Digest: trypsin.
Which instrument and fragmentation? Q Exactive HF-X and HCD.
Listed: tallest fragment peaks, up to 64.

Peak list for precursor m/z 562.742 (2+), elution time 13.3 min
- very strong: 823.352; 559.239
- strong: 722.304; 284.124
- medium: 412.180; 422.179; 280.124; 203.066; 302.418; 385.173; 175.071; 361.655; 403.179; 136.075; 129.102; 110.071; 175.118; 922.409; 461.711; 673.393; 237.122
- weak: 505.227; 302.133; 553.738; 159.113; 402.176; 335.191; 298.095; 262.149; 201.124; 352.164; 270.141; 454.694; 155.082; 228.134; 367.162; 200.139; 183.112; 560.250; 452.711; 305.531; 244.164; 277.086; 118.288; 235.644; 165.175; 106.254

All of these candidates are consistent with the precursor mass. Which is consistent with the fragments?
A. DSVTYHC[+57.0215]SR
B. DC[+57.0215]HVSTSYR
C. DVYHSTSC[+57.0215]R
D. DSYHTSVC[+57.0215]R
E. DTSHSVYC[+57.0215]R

A; DSVTYHC[+57.0215]SR. Matched b and y ions stand at 15 for A, 2 for B, 3 for C, 5 for D and 2 for E.

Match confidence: 99%
Identified fragments:
175.118: y1
262.149: y2
422.179: y3
559.239: y4
280.124: y4++
722.304: y5
361.655: y5++
823.352: y6
412.180: y6++
922.409: y7
461.711: y7++
505.227: y8++
203.066: b2
302.133: b3
403.179: b4
452.711: y7-H2O++
284.124: b3-H2O
385.173: b4-H2O
175.071: a2
553.738: parent-H2O++
183.112: internal VT-H2O
201.124: internal VT
298.095: internal HC[+57.0215]
402.176: internal TYH
110.071: imm H
136.075: imm Y